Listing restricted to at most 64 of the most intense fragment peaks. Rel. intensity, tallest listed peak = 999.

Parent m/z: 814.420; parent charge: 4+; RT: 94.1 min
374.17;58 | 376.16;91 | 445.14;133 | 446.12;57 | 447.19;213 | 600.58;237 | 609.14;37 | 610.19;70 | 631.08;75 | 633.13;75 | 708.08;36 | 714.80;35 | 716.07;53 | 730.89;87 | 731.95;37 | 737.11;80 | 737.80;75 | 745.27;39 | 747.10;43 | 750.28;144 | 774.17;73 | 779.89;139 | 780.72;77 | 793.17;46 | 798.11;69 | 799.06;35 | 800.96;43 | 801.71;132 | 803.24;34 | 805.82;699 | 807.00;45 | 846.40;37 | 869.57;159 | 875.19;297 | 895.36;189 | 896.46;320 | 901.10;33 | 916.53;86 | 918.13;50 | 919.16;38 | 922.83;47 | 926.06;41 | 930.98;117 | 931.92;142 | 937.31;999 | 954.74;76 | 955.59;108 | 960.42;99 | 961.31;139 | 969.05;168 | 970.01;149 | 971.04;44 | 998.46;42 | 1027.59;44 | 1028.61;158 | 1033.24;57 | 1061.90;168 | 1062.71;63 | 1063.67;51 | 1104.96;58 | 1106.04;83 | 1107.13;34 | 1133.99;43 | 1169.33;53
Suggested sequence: [TMT6plex]-SGAFGHLFRPDN[Deamidated]FIFGQSGAGNNWAK[TMT6plex]
Chance of being right: 75%
Observed mass: 3253.651 Da
Peaks accounted for:
374.17;58 = b2 | 376.16;91 = y1 | 445.14;133 = b3 | 446.12;57 = unassigned | 447.19;213 = y2 | 600.58;237 = unassigned | 609.14;37 = unassigned | 610.19;70 = unassigned | 631.08;75 = unassigned | 633.13;75 = unassigned | 708.08;36 = unassigned | 714.80;35 = unassigned | 716.07;53 = unassigned | 730.89;87 = unassigned | 731.95;37 = unassigned | 737.11;80 = unassigned | 737.80;75 = unassigned | 745.27;39 = unassigned | 747.10;43 = unassigned | 750.28;144 = unassigned | 774.17;73 = unassigned | 779.89;139 = b20^3 | 780.72;77 = unassigned | 793.17;46 = unassigned | 798.11;69 = unassigned | 799.06;35 = unassigned | 800.96;43 = unassigned | 801.71;132 = unassigned | 803.24;34 = unassigned | 805.82;699 = unassigned | 807.00;45 = unassigned | 846.40;37 = unassigned | 869.57;159 = y21^3 | 875.19;297 = unassigned | 895.36;189 = b14^2 | 896.46;320 = unassigned | 901.10;33 = unassigned | 916.53;86 = unassigned | 918.13;50 = unassigned | 919.16;38 = unassigned | 922.83;47 = unassigned | 926.06;41 = unassigned | 930.98;117 = unassigned | 931.92;142 = unassigned | 937.31;999 = unassigned | 954.74;76 = unassigned | 955.59;108 = unassigned | 960.42;99 = unassigned | 961.31;139 = y24^3 | 969.05;168 = b15^2 | 970.01;149 = unassigned | 971.04;44 = unassigned | 998.46;42 = unassigned | 1027.59;44 = unassigned | 1028.61;158 = b8-18 or y8-18 | 1033.24;57 = unassigned | 1061.90;168 = b17^2 | 1062.71;63 = unassigned | 1063.67;51 = unassigned | 1104.96;58 = unassigned | 1106.04;83 = unassigned | 1107.13;34 = unassigned | 1133.99;43 = unassigned | 1169.33;53 = unassigned

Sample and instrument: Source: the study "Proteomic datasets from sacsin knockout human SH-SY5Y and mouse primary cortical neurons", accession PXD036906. This sample is of Mus musculus origin. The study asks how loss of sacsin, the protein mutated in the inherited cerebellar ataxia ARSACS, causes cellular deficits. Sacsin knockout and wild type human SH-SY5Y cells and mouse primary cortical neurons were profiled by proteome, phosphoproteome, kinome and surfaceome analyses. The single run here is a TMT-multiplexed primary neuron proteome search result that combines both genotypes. Protease: trypsin. Fragmented by CID. Low-resolution MS/MS; allow 0.5 m/z on fragment masses.